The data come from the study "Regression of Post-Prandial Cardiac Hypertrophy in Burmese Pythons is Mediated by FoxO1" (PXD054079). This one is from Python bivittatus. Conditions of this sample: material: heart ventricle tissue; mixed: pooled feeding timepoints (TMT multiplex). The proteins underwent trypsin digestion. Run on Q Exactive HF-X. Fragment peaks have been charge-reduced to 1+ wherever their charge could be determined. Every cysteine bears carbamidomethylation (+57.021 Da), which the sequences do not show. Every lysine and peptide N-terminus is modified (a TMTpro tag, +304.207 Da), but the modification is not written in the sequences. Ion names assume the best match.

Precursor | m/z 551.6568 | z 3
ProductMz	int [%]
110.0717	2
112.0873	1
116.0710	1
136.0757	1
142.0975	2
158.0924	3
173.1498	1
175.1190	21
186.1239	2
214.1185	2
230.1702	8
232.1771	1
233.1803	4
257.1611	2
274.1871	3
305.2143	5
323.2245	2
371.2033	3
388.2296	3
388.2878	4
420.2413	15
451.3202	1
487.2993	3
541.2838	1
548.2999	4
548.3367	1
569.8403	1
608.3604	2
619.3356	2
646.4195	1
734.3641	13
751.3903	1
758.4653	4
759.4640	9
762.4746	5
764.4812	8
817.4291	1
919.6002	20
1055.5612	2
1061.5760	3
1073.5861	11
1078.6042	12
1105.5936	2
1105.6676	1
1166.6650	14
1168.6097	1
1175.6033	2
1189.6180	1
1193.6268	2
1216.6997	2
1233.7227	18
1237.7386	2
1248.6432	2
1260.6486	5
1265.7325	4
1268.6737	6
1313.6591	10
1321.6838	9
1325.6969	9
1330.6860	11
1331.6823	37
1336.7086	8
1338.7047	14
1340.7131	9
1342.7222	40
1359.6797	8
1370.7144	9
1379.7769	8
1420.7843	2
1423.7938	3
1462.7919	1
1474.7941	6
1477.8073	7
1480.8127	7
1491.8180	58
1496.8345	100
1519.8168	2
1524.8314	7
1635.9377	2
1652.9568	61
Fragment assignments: 112.09 is imm. R-NH3, 158.09 is y1-NH3, 175.12 is y1, 257.16 is y2-NH3, 274.19 is y2, 305.21 is tag ion, 371.20 is y3-NH3, 388.23 is y3, 420.24 is b1, 487.30 is y4, 548.30 is b2, 608.36 is y8-H2O(2+), 619.34 is b3, 646.42 is internal KVN, 734.36 is b4, 919.60 is y5, 1105.67 is y7, 1166.67 is b5, 1216.70 is y8-NH3, 1233.72 is y8, 1237.74 is a6, 1265.73 is b6, 1379.78 is b7, 1652.96 is parent
Potential peptides:
* DQADKVNVR (confident, 99%)
Modified residues: only the fixed ones
Share of listed intensity explained: 31%
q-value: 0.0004
Organism: Python bivittatus
Measured neutral mass: 1651.949 Da
Order taken from the database: none